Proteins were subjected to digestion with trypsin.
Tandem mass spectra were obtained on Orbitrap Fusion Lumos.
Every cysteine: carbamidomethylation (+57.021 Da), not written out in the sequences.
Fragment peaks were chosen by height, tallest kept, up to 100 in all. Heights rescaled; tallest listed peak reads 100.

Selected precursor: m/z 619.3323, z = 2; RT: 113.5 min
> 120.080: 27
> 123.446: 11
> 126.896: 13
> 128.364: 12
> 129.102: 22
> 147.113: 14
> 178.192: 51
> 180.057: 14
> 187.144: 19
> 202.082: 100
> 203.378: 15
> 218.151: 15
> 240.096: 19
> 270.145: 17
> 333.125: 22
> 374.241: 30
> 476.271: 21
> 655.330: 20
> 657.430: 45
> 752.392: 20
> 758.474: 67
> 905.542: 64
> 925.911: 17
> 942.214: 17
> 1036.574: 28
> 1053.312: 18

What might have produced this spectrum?
SNMFTGLINLK
Certainty: very high, 99%
Alternative assignments: none in contention

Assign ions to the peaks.
120.080 imm. F, 129.102 y1-H2O, 147.113 y1, 202.082 b2, 333.125 b3, 374.241 y3, 657.430 y6, 758.474 y7, 905.542 y8, 1036.574 y9

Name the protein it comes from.
Toll-like receptor 3 (TLR3, O15455), residues 372 to 382.

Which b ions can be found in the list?
b2 and b3.